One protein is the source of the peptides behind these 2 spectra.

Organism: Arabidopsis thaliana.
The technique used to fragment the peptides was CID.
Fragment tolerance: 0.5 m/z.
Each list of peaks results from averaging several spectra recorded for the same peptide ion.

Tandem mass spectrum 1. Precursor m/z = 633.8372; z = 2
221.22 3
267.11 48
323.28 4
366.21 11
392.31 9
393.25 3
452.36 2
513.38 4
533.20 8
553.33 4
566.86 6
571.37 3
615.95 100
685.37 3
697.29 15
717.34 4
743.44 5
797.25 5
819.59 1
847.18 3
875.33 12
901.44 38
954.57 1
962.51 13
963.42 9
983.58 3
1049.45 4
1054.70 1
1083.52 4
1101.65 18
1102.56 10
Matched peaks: 267.11 = y2; 366.21 = y3; 513.38 = y4; 717.34 = y6; 875.33 = y8; 392.31 = b1; 697.29 = b4; 901.44 = b6; 1101.65 = b8; 533.20 = b3-NH3; 983.58 = b7-NH3; 1083.52 = b8-H2O; 393.25 = b1 M+1; 1102.56 = b8 M+1
Candidate: (+304.21)-STGFGFVTF
Est. probability: 0.99

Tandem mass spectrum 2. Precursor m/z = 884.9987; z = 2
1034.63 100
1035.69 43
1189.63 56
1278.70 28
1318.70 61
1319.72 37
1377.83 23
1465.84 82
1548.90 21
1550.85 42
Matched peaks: 1034.63 = y7; 1278.70 = y9; 1377.83 = y10; 1189.63 = b9; 1318.70 = b10; 1035.69 = y7 M+1; 1319.72 = b10 M+1
Candidate: (+304.21)-SVEDANAVVEK(+304.21)
Est. probability: 0.99

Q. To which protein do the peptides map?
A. Small ribosomal subunit protein cS22 (PSRP2, Q8VYM4).

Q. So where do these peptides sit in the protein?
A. SVEDANAVVEK (126-136), STGFGFVTF (217-225).

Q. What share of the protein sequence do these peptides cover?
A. 8% (20 of 253 residues).